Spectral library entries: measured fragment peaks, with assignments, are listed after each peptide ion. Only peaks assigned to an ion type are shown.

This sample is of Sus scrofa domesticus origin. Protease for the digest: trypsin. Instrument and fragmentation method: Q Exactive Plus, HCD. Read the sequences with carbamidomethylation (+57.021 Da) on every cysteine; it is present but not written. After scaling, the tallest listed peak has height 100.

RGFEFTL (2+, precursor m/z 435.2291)
[
102.055: 2 (imm. E)
120.081: 62 (imm. F)
132.102: 54 (y1)
197.103: 2 (b2-NH3)
215.138: 7 (y2-H2O)
221.128: 3 (internal FT-CO)
231.112: 3 (internal FT-H2O)
233.149: 24 (y2)
245.624: 2 (b4^2)
249.123: 4 (internal FT)
333.203: 4 (a3)
360.677: 2 (b6-H2O^2)
361.198: 11 (b3)
369.681: 6 (b6^2)
426.223: 11 (p-H2O^2)
462.245: 14 (a4)
473.214: 5 (b4-NH3)
490.240: 100 (b4)
609.314: 33 (a5)
619.299: 1 (b5-H2O)
620.281: 1 (b5-NH3)
637.308: 58 (b5)
710.361: 36 (a6)
720.345: 20 (b6-H2O)
738.355: 32 (b6)
]
Certainty: 0.90

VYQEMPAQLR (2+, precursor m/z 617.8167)
[
101.072: 19 (imm. Q)
102.055: 4 (imm. E)
104.053: 6 (imm. M)
136.076: 53 (imm. Y)
175.119: 16 (y1)
230.113: 6 (internal QE-CO)
235.144: 38 (a2)
242.150: 4 (internal QL)
258.108: 24 (internal QE)
263.139: 11 (b2)
288.202: 5 (y2)
292.129: 14 (internal YQ)
292.679: 20 (y5^2)
297.156: 5 (internal PAQ)
391.197: 9 (b3)
421.171: 9 (internal YQE)
477.745: 22 (y8-H2O^2)
567.325: 9 (y5-NH3)
584.352: 100 (y5)
715.391: 41 (y6)
826.419: 5 (y7-H2O)
844.434: 50 (y7)
955.463: 16 (y8-NH3)
972.496: 35 (y8)
]
Certainty: 0.99

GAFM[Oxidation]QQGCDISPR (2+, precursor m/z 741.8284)
[
120.081: 68 (imm. F)
272.172: 49 (y2)
276.134: 54 (b3)
359.205: 77 (y3)
472.288: 44 (y4)
804.365: 100 (y7)
932.419: 47 (y8)
1043.449: 28 (y9-NH3)
1060.475: 53 (y9)
]
Certainty: 0.99